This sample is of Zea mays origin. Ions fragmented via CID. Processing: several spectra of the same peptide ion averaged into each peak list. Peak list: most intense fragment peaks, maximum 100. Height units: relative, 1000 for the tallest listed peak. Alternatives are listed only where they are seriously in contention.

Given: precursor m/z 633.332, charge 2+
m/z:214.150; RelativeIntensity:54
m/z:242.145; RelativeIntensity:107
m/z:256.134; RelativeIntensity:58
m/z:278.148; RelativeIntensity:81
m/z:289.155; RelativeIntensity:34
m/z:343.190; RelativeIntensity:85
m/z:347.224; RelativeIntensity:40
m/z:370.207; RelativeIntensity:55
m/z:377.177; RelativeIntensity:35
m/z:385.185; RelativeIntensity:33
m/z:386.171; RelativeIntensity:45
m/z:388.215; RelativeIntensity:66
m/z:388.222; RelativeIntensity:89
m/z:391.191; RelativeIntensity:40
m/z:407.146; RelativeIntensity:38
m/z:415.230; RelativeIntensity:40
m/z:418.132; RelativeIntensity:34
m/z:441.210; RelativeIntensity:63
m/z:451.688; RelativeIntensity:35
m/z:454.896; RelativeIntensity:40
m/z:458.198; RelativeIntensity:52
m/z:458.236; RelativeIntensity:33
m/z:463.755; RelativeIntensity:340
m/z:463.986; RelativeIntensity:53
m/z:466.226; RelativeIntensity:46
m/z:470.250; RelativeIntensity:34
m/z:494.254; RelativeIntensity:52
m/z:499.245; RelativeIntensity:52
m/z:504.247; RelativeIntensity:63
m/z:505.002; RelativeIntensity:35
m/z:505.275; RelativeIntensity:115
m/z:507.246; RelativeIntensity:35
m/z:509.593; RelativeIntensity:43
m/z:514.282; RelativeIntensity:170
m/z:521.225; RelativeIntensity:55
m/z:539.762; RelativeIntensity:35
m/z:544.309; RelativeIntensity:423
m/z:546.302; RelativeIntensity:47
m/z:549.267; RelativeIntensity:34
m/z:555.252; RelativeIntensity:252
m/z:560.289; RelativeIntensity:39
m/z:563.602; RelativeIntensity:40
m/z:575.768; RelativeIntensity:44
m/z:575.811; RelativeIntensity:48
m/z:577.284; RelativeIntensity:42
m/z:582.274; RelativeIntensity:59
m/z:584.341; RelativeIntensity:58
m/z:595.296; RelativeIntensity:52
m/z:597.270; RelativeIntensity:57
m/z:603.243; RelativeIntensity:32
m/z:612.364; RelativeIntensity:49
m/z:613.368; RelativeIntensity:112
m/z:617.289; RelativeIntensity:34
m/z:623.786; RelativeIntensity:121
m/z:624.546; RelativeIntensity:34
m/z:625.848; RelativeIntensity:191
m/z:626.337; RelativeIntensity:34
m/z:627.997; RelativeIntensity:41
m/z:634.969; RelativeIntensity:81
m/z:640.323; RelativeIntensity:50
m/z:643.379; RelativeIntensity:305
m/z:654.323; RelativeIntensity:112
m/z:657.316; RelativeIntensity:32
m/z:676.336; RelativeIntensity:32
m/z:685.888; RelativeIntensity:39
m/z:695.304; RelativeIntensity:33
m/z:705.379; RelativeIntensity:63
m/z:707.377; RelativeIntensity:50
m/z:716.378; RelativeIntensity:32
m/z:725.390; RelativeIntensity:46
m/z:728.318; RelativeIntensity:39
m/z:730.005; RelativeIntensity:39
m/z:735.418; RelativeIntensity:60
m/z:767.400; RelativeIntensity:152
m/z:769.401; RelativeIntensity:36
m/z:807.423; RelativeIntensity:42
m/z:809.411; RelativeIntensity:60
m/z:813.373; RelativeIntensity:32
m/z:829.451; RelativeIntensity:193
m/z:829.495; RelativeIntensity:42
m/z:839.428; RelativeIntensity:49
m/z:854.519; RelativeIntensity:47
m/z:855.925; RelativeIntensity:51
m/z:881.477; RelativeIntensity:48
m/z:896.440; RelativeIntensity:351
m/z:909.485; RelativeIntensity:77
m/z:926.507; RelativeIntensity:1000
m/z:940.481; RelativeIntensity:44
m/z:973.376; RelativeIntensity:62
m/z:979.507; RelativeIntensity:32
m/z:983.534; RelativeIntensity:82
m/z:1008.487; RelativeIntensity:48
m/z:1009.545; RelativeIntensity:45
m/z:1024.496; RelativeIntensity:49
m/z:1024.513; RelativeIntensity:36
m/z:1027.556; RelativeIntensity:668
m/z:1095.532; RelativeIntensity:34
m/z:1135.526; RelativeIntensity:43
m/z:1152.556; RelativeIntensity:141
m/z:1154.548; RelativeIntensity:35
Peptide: LGAQELVNYMK
Confidence in the match: 0.99
Modified residues: none
Chemical formula: C56H92N14O17S
Theoretical neutral mass: 1264.6486 Da
Share of listed intensity explained: 20%
Bonds covered: 9 of 10
Ion assignments: 278.148 = y2 | 441.210 = y3 | 555.252 = y4 | 654.323 = y5 | 767.400 = y6 | 896.440 = y7 | 1024.513 = y8 | 1095.532 = y9 | 1152.556 = y10 | 242.145 = b3 | 370.207 = b4 | 499.245 = b5 | 504.247 = y8-NH3²⁺ | 539.762 = y9-NH3²⁺ | 1135.526 = y10-NH3 | 595.296 = b6-NH3 | 807.423 = b8-H2O | 214.150 = a3